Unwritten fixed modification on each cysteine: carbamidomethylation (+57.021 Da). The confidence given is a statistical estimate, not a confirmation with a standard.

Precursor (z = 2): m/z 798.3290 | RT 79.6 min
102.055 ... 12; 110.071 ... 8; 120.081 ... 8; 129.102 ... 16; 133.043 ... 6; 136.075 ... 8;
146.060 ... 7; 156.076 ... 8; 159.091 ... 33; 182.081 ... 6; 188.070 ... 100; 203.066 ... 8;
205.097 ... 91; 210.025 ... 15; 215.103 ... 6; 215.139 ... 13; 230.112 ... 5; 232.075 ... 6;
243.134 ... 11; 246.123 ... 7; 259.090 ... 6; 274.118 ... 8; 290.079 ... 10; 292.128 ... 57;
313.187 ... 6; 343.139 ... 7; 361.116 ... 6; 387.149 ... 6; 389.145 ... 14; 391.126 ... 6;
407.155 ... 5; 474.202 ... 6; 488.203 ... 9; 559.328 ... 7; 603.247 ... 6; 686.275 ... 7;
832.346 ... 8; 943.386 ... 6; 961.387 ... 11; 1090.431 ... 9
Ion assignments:
205.097  y1
292.128  y2
407.155  y3
243.134  b2
474.202  b4
603.247  b5
832.346  b7
961.387  b8
1090.431  b9
274.118  y2-H2O
389.145  y3-H2O
686.275  b6-H2O
943.386  b8-H2O
102.055  a1
215.139  a2
203.066  internal-DS
215.103  internal-VD
230.112  internal-TQ
232.075  internal-AC
259.090  internal-EE
290.079  internal-CE
361.116  internal-ACE
387.149  internal-QEE
391.126  internal-CET
133.043  imm C(cam)
159.091  imm W
Best match: ELACETQEEVDSW
Confidence: near certain
Molecular formula: C66H98N16O28S
Calculated monoisotopic mass: 1594.6457 Da
Explained intensity: 63%
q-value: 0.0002
Taxon: Homo sapiens
Neutral mass: 1594.643 Da
Residues the ladder does not order: E1-L2, A3-C4, T6-Q7

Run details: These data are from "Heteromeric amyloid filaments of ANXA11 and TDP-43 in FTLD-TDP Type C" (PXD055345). The sample is from Homo sapiens. Recorded for this sample: material: prefrontal cortex, sarkosyl-insoluble filament extract; clinical group: FTLD-TDP type C; extract: sarkosyl-insoluble, chymotrypsin digest; fraction: 1. The enzyme used for digestion was chymotrypsin. MS instrument: Q Exactive Plus | fragmentation: HCD.